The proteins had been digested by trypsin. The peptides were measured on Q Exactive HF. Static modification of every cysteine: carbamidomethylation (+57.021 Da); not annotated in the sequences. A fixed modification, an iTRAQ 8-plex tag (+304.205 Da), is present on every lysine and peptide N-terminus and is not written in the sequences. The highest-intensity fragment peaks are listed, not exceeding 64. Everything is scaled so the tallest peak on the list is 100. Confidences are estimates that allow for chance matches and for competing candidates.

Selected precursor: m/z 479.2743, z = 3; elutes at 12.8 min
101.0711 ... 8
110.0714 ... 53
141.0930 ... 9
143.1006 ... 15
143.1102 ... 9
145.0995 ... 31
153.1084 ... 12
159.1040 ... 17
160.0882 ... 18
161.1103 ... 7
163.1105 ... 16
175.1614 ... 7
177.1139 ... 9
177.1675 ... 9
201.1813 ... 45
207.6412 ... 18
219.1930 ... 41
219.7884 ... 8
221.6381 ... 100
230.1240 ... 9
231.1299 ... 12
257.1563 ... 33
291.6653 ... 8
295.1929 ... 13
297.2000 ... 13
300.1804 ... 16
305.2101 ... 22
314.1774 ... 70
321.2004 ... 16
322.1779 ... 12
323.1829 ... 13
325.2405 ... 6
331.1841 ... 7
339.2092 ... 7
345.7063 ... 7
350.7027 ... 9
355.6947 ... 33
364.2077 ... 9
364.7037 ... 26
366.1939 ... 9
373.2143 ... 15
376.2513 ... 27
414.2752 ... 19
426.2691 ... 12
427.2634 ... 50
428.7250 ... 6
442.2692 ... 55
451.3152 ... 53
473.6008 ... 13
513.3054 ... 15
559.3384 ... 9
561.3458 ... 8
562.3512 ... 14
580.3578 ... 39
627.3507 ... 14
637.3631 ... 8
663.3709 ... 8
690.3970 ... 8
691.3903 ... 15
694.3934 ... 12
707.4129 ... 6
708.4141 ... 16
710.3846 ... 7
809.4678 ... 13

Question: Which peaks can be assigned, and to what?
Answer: 221.64 (b1^2+), 314.18 (b3^2+), 442.27 (b1), 451.32 (y1), 110.07 (H immonium), 580.36 (y2), 257.16 (b2^2+), 355.69 (b4-H2O^2+), 364.70 (b4^2+), 305.21 (intact tag), 414.28 (a1), 708.41 (y3), 691.39 (y3-NH3), 513.31 (b2), 627.35 (b3), 562.35 (y2-H2O), 473.60 (precursor-NH3^3+), 809.47 (y4), 101.07 (Q immonium), 345.71 (y3-H2O^2+), 710.38 (b4-H2O)

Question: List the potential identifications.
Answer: HANTQEK, 99%

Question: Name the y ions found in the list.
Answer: y1, y2, y3 and y4.

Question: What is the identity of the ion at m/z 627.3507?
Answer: That peak, m/z 627.3507, is b3: the first 3 residues (HAN), charge 1+.